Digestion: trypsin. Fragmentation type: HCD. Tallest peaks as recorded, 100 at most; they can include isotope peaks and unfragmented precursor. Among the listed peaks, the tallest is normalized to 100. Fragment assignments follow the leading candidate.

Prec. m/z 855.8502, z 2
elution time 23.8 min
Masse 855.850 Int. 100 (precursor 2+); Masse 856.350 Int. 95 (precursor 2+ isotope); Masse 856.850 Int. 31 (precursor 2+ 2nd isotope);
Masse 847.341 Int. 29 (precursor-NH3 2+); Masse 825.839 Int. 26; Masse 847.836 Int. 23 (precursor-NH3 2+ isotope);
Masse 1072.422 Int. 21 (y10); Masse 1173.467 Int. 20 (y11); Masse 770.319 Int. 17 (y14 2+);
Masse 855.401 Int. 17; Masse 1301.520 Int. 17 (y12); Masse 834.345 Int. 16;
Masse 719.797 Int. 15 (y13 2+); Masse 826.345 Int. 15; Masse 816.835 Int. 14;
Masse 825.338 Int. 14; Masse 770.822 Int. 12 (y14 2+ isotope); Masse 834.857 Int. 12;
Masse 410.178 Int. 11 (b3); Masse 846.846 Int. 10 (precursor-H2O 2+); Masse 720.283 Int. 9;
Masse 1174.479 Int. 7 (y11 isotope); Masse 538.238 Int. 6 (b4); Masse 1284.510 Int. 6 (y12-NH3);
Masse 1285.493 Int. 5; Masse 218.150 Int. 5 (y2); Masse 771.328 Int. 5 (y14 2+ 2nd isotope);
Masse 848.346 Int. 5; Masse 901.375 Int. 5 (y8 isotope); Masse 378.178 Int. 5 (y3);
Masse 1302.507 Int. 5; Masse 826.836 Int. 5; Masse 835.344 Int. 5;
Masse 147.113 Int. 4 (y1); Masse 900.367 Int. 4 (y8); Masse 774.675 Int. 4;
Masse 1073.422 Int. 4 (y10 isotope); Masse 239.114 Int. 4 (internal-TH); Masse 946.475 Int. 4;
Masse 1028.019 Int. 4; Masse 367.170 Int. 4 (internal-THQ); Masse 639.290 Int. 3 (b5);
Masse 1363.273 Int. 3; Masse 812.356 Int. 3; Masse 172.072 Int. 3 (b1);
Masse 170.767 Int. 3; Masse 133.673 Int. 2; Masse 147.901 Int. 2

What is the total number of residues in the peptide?
It contains 15 residues.

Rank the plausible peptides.
(carb)-QTHQTGDFSC(cam)GAC(cam)AK
ID confidence: almost certain
Competing matches: none

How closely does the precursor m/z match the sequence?
Error -1.6 ppm vs. calculated m/z 855.8516.

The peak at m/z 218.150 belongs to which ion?
The annotation at m/z 218.150 is y2, which stands for the last 2 residues (AK), charge 1+.

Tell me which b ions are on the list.
b1, b3, b4 and b5.